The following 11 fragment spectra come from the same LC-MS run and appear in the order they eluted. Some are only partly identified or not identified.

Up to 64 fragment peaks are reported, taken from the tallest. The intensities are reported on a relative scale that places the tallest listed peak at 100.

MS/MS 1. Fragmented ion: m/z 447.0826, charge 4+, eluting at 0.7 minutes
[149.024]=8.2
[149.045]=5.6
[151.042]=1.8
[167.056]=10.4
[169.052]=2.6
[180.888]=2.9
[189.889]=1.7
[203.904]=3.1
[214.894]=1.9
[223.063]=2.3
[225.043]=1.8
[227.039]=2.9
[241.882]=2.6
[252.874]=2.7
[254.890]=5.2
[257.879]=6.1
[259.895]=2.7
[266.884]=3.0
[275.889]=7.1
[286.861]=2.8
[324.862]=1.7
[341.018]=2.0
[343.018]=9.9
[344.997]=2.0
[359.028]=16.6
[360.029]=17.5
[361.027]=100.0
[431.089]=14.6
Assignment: unknown

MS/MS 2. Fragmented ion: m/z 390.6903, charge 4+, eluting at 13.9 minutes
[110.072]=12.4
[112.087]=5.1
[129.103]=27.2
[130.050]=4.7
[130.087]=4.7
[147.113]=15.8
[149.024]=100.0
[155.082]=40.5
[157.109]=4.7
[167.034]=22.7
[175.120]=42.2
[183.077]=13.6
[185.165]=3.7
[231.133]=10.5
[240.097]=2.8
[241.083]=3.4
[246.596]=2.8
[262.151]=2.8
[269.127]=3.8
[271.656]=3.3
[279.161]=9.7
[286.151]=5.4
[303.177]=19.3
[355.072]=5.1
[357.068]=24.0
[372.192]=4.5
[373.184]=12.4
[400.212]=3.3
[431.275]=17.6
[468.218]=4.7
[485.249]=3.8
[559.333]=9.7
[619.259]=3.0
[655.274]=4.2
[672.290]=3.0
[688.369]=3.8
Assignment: EAERQEEEQKQR
Reliability: fairly confident
Source protein: Capping protein-inhibiting regulator of actin dynamics (Cracd, Q5PR69)
Labelled peaks:
| m/z | ion |
|---|---|
| 112.087 | immonium R-NH3 |
| 157.109 | y1-H2O |
| 175.120 | y1 |
| 183.077 | b2-H2O |
| 271.656 | y4-NH3++ |
| 286.151 | y2-NH3 |
| 303.177 | y2 |
| 400.212 | y6-H2O++ |
| 431.275 | y3 |
| 468.218 | b4-H2O |
| 485.249 | int(AERQ) |
| 559.333 | y4 |
| 688.369 | y5 |

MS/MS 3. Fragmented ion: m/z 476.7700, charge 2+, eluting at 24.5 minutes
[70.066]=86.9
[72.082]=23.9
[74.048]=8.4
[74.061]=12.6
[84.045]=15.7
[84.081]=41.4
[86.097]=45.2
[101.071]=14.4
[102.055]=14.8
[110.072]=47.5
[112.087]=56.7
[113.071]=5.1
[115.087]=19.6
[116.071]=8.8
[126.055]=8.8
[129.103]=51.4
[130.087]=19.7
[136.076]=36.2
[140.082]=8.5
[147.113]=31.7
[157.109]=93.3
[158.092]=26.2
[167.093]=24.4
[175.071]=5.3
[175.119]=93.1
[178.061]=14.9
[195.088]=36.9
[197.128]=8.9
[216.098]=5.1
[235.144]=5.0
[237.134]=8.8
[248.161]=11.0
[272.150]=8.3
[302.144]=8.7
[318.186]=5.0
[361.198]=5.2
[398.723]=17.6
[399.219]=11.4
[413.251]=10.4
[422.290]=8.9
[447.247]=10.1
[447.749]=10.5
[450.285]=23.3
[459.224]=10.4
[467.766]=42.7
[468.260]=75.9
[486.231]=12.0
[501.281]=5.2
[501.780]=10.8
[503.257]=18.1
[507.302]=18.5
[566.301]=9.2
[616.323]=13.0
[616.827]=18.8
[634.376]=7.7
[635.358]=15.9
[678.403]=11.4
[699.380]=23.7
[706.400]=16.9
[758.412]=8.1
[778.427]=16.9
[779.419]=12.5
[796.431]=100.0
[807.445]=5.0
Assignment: RPPVPSSGR
Reliability: confident
Source protein: Ankyrin-2 (Ank2, Q8C8R3)
Labelled peaks:
| m/z | ion |
|---|---|
| 70.066 | immonium P |
| 72.082 | immonium V |
| 112.087 | immonium R-NH3 |
| 157.109 | y1-H2O |
| 158.092 | y1-NH3 |
| 175.071 | int(SS) |
| 175.119 | y1 |
| 197.128 | int(PV) |
| 237.134 | b2-NH3 |
| 302.144 | y3-NH3 |
| 361.198 | b7++ |
| 398.723 | y8++ |
| 422.290 | a4 |
| 450.285 | b4 |
| 467.766 | prec-H2O++ |
| 468.260 | prec-NH3++ |
| 486.231 | y5-NH3 |
| 503.257 | y5 |
| 634.376 | b6 |
| 699.380 | y7 |
| 778.427 | b8 |
| 779.419 | y8-NH3 |
| 796.431 | y8 |

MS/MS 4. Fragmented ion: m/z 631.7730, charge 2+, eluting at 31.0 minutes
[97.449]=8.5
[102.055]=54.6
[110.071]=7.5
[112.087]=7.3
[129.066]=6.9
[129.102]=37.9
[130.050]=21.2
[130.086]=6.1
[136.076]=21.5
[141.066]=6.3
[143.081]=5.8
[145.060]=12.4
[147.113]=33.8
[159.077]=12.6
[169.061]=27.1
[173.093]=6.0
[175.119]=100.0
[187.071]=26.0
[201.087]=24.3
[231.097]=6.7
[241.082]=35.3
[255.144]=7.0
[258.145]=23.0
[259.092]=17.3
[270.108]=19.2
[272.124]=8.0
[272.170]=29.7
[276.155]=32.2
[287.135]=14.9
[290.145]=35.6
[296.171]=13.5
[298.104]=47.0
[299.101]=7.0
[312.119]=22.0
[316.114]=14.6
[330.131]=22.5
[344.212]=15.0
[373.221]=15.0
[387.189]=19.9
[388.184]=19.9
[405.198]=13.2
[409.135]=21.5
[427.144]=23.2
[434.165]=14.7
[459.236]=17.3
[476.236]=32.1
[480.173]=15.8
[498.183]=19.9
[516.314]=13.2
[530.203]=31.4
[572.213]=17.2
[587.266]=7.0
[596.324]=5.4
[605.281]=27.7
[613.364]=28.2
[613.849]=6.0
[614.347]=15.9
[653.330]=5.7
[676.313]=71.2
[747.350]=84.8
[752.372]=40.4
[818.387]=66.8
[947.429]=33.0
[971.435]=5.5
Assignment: EGEEAAAEAEEK
Reliability: confident
Source protein: Protein flightless-1 homolog (Flii, Q9JJ28)
Labelled peaks:
| m/z | ion |
|---|---|
| 102.055 | a1 |
| 129.102 | y1-H2O |
| 130.086 | y1-NH3 |
| 143.081 | int(AA) |
| 147.113 | y1 |
| 159.077 | a2 |
| 169.061 | b2-H2O |
| 173.093 | int(EA-CO) |
| 187.071 | b2 |
| 201.087 | int(EA) |
| 231.097 | int(EE-CO) |
| 241.082 | int(EE-H2O) |
| 258.145 | y2-H2O |
| 259.092 | int(EE) |
| 272.124 | int(EAA) |
| 276.155 | y2 |
| 298.104 | b3-H2O |
| 312.119 | int(EEA-H2O) |
| 316.114 | b3 |
| 330.131 | int(EEA) |
| 387.189 | y3-H2O |
| 405.198 | y3 |
| 427.144 | b4-H2O |
| 476.236 | y4 |
| 498.183 | b5-H2O |
| 587.266 | y5-H2O |
| 605.281 | y5 |
| 676.313 | y6 |
| 747.350 | y7 |
| 818.387 | y8 |
| 947.429 | y9 |

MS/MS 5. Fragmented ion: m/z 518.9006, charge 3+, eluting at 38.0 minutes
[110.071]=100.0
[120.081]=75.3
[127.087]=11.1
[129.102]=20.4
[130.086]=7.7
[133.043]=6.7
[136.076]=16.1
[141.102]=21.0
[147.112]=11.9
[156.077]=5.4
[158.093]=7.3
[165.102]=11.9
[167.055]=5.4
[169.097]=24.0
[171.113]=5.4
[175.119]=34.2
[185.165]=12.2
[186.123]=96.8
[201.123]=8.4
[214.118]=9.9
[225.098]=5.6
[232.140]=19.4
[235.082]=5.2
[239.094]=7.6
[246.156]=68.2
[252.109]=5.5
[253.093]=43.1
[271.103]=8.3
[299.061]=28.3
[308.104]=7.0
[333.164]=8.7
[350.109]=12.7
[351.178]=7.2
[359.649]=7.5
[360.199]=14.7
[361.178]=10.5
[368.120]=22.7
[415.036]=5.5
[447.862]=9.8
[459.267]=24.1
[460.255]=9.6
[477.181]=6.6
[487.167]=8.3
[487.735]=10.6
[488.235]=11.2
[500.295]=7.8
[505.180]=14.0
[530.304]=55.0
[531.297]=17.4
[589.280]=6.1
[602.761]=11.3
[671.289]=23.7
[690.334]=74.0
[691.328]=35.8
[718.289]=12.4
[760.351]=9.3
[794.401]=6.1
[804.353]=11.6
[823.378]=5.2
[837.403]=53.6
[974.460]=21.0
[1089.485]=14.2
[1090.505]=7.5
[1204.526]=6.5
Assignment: unidentified

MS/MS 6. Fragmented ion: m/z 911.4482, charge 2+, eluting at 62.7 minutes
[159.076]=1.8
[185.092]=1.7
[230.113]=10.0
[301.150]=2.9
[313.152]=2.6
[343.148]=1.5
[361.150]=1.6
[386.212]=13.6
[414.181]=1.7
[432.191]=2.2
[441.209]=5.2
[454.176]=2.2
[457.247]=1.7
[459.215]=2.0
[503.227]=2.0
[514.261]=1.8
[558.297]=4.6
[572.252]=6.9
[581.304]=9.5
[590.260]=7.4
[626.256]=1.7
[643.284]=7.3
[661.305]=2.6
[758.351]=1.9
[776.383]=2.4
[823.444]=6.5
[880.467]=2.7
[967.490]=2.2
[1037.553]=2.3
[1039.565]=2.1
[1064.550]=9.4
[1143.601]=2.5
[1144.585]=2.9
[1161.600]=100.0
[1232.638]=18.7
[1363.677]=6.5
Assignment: SAATQMAPPSGPPATAPGGR
Reliability: confident
Source protein: C-Jun-amino-terminal kinase-interacting protein 1 (Mapk8ip1, Q9WVI9)
Labelled peaks:
| m/z | ion |
|---|---|
| 159.076 | b2 |
| 185.092 | int(PS) |
| 230.113 | b3 |
| 301.150 | int(ATQ) |
| 313.152 | b4-H2O |
| 386.212 | y4 |
| 432.191 | int(ATQM) |
| 441.209 | b5-H2O |
| 457.247 | y5 |
| 459.215 | b5 |
| 558.297 | y6 |
| 572.252 | b6-H2O |
| 581.304 | y13++ |
| 590.260 | b6 |
| 643.284 | b7-H2O |
| 661.305 | b7 |
| 758.351 | b8 |
| 823.444 | y9 |
| 880.467 | y10 |
| 967.490 | y11 |
| 1064.550 | y12 |
| 1143.601 | y13-H2O |
| 1144.585 | y13-NH3 |
| 1161.600 | y13 |
| 1232.638 | y14 |
| 1363.677 | y15 |

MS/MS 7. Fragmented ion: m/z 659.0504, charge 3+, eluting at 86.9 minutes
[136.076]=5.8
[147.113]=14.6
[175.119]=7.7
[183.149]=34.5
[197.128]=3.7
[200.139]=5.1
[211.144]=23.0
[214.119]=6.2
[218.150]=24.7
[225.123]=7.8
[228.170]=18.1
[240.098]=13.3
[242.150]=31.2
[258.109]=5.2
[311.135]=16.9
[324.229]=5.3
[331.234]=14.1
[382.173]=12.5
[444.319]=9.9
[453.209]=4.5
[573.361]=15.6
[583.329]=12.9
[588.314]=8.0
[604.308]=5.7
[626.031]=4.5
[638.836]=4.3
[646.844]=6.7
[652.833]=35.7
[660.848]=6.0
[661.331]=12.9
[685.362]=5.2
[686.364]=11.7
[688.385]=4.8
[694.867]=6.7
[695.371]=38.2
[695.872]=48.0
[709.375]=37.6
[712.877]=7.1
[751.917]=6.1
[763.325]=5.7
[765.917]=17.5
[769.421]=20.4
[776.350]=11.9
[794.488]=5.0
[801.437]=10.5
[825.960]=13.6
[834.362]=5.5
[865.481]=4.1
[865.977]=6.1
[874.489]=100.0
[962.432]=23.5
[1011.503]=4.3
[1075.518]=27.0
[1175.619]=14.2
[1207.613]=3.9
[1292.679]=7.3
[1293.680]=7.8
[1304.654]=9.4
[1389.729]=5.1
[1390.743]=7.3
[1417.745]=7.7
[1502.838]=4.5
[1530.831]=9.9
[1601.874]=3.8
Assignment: VKPLLNSIRHEDELLAK
Reliability: confident
Source protein: Myosin-9 (Myh9, Q8VDD5)
Labelled peaks:
| m/z | ion |
|---|---|
| 147.113 | y1 |
| 200.139 | y2-H2O |
| 211.144 | b2-NH3 |
| 218.150 | y2 |
| 228.170 | b2 |
| 324.229 | int(PLL) |
| 331.234 | y3 |
| 444.319 | y4 |
| 573.361 | y5 |
| 583.329 | y15+++ |
| 646.844 | y11-H2O++ |
| 688.385 | y6 |
| 712.877 | y12++ |
| 769.421 | y13++ |
| 825.960 | y14++ |
| 865.481 | y15-H2O++ |
| 865.977 | y15-NH3++ |
| 874.489 | y15++ |
| 1293.680 | y11-NH3 |

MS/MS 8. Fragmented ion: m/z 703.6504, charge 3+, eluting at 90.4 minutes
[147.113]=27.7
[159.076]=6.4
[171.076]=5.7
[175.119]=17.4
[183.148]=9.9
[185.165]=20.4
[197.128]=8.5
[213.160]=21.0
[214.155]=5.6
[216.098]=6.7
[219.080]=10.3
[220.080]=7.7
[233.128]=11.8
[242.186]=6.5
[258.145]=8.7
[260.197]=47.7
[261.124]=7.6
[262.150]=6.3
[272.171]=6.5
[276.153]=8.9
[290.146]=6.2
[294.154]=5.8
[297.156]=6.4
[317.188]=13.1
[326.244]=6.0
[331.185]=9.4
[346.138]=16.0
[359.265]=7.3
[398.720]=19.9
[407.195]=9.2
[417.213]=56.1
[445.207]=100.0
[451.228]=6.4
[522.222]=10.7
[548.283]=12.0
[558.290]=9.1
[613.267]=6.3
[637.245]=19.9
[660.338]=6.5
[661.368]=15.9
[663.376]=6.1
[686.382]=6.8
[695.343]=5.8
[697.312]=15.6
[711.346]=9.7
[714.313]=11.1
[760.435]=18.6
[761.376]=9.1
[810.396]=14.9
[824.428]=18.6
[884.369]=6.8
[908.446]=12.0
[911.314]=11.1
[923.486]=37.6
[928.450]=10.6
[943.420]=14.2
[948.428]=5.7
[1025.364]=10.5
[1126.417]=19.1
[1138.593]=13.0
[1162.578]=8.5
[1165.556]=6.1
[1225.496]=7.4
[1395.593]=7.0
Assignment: no reliable match

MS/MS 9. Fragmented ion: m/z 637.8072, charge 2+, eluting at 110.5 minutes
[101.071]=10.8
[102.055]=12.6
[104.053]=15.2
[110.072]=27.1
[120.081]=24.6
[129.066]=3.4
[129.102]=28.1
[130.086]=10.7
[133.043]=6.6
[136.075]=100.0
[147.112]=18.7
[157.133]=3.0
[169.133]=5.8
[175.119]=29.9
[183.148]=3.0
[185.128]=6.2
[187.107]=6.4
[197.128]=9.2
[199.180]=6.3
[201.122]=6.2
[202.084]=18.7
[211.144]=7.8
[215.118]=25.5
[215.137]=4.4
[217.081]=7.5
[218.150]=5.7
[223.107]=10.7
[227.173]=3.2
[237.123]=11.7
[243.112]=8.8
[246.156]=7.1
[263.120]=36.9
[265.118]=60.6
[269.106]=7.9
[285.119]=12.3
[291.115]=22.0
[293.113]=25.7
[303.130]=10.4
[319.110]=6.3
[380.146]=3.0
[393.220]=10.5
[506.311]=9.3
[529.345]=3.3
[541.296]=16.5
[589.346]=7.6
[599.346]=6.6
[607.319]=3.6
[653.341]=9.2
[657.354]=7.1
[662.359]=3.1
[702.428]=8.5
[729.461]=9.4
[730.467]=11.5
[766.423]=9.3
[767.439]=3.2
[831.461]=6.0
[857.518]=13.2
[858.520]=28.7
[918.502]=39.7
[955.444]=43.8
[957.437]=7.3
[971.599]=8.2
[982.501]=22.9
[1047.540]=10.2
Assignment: YESELM(ox)IFAR
Reliability: confident
Source protein: [F-actin]-monooxygenase MICAL3 (Mical3, Q8CJ19)
Labelled peaks:
| m/z | ion |
|---|---|
| 102.055 | immonium E |
| 104.053 | immonium M |
| 120.081 | immonium F |
| 136.075 | immonium Y |
| 175.119 | y1 |
| 246.156 | y2 |
| 265.118 | a2 |
| 293.113 | b2 |
| 380.146 | b3 |
| 393.220 | y3 |
| 506.311 | y4 |
| 589.346 | y5-CH4SO |
| 653.341 | y5 |
| 702.428 | y6-CH4SO |
| 766.423 | y6 |
| 918.502 | y8-CH4SO |
| 982.501 | y8 |
| 1047.540 | y9-CH4SO |

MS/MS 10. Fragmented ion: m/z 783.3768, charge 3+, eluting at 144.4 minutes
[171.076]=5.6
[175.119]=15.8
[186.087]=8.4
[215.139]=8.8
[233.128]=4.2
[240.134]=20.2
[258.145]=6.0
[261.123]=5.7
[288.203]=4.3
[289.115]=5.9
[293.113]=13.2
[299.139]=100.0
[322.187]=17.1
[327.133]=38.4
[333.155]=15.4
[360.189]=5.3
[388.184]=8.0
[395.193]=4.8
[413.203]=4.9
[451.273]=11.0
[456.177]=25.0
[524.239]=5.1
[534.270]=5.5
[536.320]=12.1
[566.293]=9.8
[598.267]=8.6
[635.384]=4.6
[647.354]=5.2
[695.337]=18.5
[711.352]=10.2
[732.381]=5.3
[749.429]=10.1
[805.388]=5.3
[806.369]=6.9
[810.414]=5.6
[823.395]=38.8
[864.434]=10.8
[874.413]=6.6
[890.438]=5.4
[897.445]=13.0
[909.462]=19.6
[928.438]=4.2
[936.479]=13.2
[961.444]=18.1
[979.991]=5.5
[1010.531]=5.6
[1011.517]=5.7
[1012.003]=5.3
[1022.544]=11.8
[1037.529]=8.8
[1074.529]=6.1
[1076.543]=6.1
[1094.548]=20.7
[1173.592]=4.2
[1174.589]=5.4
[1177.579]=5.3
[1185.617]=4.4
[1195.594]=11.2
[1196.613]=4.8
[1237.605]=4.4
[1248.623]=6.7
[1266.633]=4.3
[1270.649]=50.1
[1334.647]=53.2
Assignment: YYEISTEKPYLSYLM(ox)EFR
Reliability: confident
Source protein: Coronin-2B (Coro2b, Q8BH44)
Labelled peaks:
| m/z | ion |
|---|---|
| 175.119 | y1 |
| 299.139 | a2 |
| 322.187 | y2 |
| 327.133 | b2 |
| 456.177 | b3 |
| 534.270 | y4-CH4SO |
| 598.267 | y4 |
| 647.354 | y5-CH4SO |
| 711.352 | y5 |
| 810.414 | y6-CH4SO |
| 874.413 | y6 |
| 890.438 | y14++ |
| 897.445 | y7-CH4SO |
| 961.444 | y7 |
| 1010.531 | y8-CH4SO |
| 1074.529 | y8 |
| 1173.592 | y9-CH4SO |
| 1174.589 | y9-CH4SO isotope |
| 1237.605 | y9 |
| 1270.649 | y10-CH4SO |
| 1334.647 | y10 |
Probable co-eluting peptide: NAFAC(cam)FDEEATGTIQEDYLR [z=3] - b2 186.087, y2 288.203, b3 333.155, y4 566.293, y5 695.337, y6 823.395, y7 936.479, y8 1037.529, y9 1094.548, y10 1195.594, y11 1266.633

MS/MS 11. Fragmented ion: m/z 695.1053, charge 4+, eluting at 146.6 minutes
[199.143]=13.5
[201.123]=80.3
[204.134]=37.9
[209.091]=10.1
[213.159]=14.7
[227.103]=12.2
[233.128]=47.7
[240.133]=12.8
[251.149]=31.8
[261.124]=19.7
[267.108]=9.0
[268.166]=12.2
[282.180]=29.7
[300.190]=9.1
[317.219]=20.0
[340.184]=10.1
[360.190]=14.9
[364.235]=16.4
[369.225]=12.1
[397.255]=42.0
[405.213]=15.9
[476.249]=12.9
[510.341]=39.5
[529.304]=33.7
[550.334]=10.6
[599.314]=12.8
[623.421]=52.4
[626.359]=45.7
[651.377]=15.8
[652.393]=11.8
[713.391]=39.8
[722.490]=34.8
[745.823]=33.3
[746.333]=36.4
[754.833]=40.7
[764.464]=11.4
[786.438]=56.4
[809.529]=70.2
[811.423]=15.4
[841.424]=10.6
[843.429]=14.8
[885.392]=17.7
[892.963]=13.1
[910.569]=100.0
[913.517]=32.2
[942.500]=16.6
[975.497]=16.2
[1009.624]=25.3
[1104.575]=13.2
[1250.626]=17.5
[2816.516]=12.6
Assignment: MPWQNVEHVGDQSPYVTSVILHIK
Reliability: fairly confident
Source protein: Vacuolar protein sorting-associated protein 53 homolog (Vps53, Q8CCB4)
Labelled peaks:
| m/z | ion |
|---|---|
| 282.180 | int(SVI-H2O) |
| 300.190 | int(SVI) |
| 360.190 | int(PYV) |
| 364.235 | int(ILH) |
| 397.255 | y3 |
| 510.341 | y4 |
| 623.421 | y5 |
| 722.490 | y6 |
| 745.823 | b13-H2O++ |
| 754.833 | b13++ |
| 809.529 | y7 |
| 885.392 | b7 |
| 910.569 | y8 |
| 1009.624 | y9 |

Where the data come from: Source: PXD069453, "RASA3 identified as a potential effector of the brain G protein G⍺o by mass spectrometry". The sample is from Mus musculus. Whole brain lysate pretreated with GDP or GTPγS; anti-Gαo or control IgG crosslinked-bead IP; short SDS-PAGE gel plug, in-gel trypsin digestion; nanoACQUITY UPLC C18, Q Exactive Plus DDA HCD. Experimental condition: material: whole brain lysate immunoprecipitate; treatment: anti-Gαo IP, GDP; dose: 100 µM nucleotide; extract: gel plug in-gel tryptic digest. Proteolytic enzyme: trypsin. Tandem mass spectra were obtained on Q Exactive Plus.